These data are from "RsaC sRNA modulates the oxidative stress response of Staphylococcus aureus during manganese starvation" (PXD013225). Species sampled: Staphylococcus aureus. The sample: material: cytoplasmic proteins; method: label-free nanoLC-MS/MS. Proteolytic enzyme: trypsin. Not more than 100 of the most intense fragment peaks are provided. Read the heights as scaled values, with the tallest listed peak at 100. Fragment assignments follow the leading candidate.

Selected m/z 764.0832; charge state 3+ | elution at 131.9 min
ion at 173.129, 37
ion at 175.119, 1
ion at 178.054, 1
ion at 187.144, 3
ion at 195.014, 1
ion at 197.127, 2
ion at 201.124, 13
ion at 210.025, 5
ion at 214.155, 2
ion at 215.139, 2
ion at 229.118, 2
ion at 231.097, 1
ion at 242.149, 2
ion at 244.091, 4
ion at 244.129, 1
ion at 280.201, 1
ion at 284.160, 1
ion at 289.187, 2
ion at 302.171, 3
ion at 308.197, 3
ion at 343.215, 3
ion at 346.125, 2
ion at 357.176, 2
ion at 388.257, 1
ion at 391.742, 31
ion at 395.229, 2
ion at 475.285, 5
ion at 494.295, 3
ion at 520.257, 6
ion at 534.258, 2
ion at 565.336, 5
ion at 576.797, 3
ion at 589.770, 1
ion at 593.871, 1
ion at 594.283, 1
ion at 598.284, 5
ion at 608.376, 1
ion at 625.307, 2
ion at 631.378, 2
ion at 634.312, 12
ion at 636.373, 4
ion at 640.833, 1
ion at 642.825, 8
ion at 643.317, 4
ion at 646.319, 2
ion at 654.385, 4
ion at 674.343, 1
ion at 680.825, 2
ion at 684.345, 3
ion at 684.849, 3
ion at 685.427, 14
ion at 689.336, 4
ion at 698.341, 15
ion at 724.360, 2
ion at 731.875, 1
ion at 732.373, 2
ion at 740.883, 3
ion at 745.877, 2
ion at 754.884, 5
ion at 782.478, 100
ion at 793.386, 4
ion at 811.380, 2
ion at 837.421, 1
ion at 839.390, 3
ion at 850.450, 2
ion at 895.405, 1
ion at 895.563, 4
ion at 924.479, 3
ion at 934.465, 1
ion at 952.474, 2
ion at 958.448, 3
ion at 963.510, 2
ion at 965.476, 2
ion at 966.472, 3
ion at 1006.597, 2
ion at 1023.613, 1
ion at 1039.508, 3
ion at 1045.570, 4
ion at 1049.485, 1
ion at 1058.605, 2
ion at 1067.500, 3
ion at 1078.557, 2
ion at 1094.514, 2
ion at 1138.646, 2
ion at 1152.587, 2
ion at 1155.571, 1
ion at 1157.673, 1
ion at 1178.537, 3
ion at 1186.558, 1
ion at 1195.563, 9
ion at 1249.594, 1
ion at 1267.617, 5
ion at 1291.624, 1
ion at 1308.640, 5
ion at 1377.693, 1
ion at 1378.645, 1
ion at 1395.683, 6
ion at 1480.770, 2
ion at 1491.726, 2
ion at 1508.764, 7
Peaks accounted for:
289.19	y3+
388.26	y4+
475.29	y5+
685.43	y7+
343.22	y7++
782.48	y8+
391.74	y8++
895.56	y9+
1023.61	y10+
1138.65	y11+
1045.57	y19++
201.12	b2+
302.17	b3+
674.34	b6+
924.48	b8+
1039.51	b9+
520.26	b9++
1152.59	b10+
576.80	b10++
1267.62	b11+
634.31	b11++
1395.68	b12+
698.34	b12++
1508.76	b13+
754.88	b13++
1006.60	y10-NH3+
284.16	b3-H2O+
793.39	b7-H2O+
1249.59	b11-H2O+
625.31	b11-H2O++
1378.65	b12-NH3+
689.34	b12-H2O++
1491.73	b13-NH3+
745.88	b13-H2O++
173.13	a2+
1480.77	a13+
187.14	internal-IT-CO
197.13	internal-IT-H2O
214.16	internal-QI-CO
215.14	internal-IT
229.12	internal-LD
231.10	internal-TE
242.15	internal-QI
244.09	internal-DQ
244.13	internal-DK
308.20	internal-IPP
346.13	internal-TED
357.18	internal-LDQ
395.23	internal-PPIS
494.30	internal-PPISV
565.34	internal-PPISVA
Sequences that fit: {"SITEDKHLDLDQIPPISVAAK": "near certain"}
Formula: C101H168N26O34
Precursor mass error: +2.7 ppm
Explained intensity: 74%
Bonds covered: 13 of 20
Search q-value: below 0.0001
Observed mass: 2289.228 Da